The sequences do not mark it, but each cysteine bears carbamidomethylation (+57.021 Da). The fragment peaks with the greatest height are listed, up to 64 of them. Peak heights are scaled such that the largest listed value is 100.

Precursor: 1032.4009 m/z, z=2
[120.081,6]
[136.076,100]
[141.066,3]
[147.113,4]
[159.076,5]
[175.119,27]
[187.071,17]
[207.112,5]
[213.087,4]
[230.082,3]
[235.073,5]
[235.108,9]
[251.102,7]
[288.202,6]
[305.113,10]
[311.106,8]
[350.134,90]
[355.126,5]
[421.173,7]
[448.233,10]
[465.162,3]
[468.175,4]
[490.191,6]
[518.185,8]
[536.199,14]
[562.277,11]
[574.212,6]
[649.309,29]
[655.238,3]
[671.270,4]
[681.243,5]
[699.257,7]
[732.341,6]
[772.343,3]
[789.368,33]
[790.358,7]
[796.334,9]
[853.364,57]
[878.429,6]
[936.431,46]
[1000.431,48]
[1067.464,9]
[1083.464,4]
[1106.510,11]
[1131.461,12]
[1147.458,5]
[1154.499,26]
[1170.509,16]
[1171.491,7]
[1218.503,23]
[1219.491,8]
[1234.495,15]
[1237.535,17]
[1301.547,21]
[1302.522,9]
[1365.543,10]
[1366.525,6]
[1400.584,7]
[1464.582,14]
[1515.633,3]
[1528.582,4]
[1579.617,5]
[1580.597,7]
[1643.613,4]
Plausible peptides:
  GEYADYM[Oxidation]SMFGM[Oxidation]SNCIR	80%
  GEYADYMSM[Oxidation]FGM[Oxidation]SNCIR	20%
The site of the modification is ambiguous.
Observed mass: 2062.787 Da
Peak assignments for the first candidate:
120.081  immonium F
136.076  immonium Y
159.076  a2
175.119  y1
187.071  b2
207.112  internal-YA-28
235.073  internal-M[Oxidation]S
235.108  internal-YA
288.202  y2
311.106  internal-YM[Oxidation]
350.134  b3
421.173  b4
448.233  y3
518.185  b5-18
536.199  b5
562.277  y4
649.309  y5
671.270  a6
681.243  b6-18
699.257  b6
732.341  y6-64
789.368  y7-64
796.334  y6
853.364  y7
936.431  y8-64
1000.431  y8
1131.461  y9
1154.499  y10-64
1218.503  y10
1301.547  y11-64
1365.543  y11
1528.582  y12
1643.613  y13

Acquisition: organism=Danio rerio. For digestion, trypsin was used. MS instrument: Q Exactive. The peak lists were processed by MaxQuant, which moves fragments of known charge to their 1+ m/z.